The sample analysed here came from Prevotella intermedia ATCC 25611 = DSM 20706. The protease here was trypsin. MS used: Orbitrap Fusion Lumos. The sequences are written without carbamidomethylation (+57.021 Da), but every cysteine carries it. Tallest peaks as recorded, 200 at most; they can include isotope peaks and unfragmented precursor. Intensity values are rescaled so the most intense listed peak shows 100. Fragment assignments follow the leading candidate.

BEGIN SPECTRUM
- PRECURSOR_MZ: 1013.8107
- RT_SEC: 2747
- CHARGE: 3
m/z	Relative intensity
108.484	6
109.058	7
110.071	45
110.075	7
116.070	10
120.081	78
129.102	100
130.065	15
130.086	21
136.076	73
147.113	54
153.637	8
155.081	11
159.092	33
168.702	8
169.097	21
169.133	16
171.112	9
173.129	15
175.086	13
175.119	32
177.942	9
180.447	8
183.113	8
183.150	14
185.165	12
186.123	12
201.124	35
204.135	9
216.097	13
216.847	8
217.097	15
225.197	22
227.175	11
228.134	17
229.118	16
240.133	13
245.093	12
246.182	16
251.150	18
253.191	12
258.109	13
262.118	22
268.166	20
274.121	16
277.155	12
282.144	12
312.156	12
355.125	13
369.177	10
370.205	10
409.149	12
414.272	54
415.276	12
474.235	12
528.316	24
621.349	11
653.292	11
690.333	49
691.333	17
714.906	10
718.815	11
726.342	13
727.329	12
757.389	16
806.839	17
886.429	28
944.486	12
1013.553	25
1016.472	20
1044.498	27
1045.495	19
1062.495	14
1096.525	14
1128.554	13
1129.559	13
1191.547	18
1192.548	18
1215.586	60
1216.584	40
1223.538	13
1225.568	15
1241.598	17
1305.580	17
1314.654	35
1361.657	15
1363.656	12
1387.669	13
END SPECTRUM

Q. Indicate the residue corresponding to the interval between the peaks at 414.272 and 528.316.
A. The observed gap, 114.044, agrees with the residue mass of asparagine (N), 114.043.

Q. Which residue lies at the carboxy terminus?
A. K (lysine).

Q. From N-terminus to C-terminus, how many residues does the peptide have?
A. Length: 26 residues.

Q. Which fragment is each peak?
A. y1+ at 147.113 | y2+ at 246.182 | y4+ at 414.272 | y5+ at 528.316 | y7+ at 757.389 | y8+ at 886.429 | y10+ at 1128.554 | y11+ at 1215.586 | y12+ at 1314.654 | b2+ at 262.118 | b6+ at 690.333 | b9+ at 1044.498 | b10+ at 1191.547 | b11+ at 1305.580 | b11++ at 653.292 | b13++ at 806.839 | y1-H2O+ at 129.102 | y1-NH3+ at 130.086 | b2-NH3+ at 245.093 | int PAV at 268.166 | Imm-F at 120.081 | Imm-W at 159.092 | y4+ 13C at 415.276 | b6+ 13C at 691.333 | b9+ 13C at 1045.495 | y10+ 13C at 1129.559 | b10+ 13C at 1192.548 | y11+ 13C at 1216.584

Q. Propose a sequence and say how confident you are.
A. FNTNGRPAWM(ox)NFCIVSLEENDNPAVK 99%